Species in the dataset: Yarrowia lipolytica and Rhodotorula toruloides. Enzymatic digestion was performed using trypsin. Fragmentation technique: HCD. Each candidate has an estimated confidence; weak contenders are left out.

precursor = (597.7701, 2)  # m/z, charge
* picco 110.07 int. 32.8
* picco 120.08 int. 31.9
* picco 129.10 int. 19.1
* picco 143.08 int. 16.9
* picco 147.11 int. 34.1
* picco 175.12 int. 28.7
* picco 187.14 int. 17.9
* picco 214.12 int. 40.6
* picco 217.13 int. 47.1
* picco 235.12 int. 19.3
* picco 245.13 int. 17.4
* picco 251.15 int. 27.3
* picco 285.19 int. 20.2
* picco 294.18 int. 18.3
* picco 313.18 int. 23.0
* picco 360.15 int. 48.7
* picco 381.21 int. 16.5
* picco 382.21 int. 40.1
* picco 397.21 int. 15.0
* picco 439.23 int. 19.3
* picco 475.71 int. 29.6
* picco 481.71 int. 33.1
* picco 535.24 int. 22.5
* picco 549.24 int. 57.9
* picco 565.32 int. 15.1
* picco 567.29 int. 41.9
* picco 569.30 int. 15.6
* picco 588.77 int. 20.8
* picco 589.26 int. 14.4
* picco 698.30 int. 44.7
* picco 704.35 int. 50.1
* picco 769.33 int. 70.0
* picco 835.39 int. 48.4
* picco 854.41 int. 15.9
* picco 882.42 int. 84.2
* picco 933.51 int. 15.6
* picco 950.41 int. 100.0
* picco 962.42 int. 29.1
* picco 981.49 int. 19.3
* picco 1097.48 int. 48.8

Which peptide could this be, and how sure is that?
PFDMHQYTR, probability 99%

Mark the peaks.
y7 = 950.41 | y8++ = 549.24 | y5 = 704.35 | y8 = 1097.48 | b3 = 360.15 | y6 = 835.39 | a2 = 217.13 | y4 = 567.29 | immonium H = 110.07 | immonium F = 120.08 | y7++ = 475.71 | y1 = 175.12 | precursor-H2O++ = 588.77 | y3 = 439.23 | b2 = 245.13 | precursor-NH3++ = 589.26

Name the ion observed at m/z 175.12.
m/z 175.12 is assigned as y1, that is, the last residue (R), charge 1+.

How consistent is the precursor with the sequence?
With a calculated m/z of 597.7717, the error comes to -2.6 ppm.

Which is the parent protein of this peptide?
Acyltransferase ChoActase/COT/CPT (FGENESH: predicted gene_8.83, A0A0K3CIB6, Rhodotorula toruloides), residues 227 to 235 (not unique: other genes encoding it, 2).

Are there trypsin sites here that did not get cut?
Count: 0.